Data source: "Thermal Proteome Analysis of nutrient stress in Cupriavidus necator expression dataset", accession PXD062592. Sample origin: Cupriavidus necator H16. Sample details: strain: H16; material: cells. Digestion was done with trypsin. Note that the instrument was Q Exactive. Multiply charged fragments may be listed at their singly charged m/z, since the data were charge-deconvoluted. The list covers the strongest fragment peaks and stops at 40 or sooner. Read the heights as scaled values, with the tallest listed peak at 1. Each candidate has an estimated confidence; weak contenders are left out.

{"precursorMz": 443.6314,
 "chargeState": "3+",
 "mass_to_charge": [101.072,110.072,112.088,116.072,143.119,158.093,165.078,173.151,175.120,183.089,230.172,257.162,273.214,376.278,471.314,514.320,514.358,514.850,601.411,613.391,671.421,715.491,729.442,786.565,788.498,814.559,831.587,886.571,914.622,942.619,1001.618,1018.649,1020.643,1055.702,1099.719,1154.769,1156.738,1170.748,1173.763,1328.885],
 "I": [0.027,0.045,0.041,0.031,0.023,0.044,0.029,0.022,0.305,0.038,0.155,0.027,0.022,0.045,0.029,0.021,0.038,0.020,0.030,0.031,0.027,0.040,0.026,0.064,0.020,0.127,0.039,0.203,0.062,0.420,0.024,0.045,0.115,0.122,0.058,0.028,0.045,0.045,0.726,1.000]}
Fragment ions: 101.072 (Q immonium), 112.088 (R-17 immonium), 158.093 (y1-17), 175.120 (y1), 230.172 (whole tag), 257.162 (y2-17), 273.214 (a1), 514.358 (int. K(tmt)GV), 514.850 (y7^2+), 671.421 (y6), 715.491 (b3), 786.565 (a4), 814.559 (b4), 914.622 (a5), 942.619 (b5), 1055.702 (b6), 1154.769 (b7), 1328.885 (prec)
Candidate sequences:
* (tmt)-AK(tmt)GVQIVR	99%
PTMs: a TMT 6/10/11-plex tag on the N-terminus and a TMT 6/10/11-plex tag on K2
Molecular formula: C54[13C]8H111N15[15N]2O14
Theoretical neutral mass: 1327.8705 Da
Matched intensity: 60%
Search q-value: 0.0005
Protein: Asparaginase (ansA, Q0KAG0)
Residues: 310-317
Observed mass: 1327.872 Da
Order taken from the database: none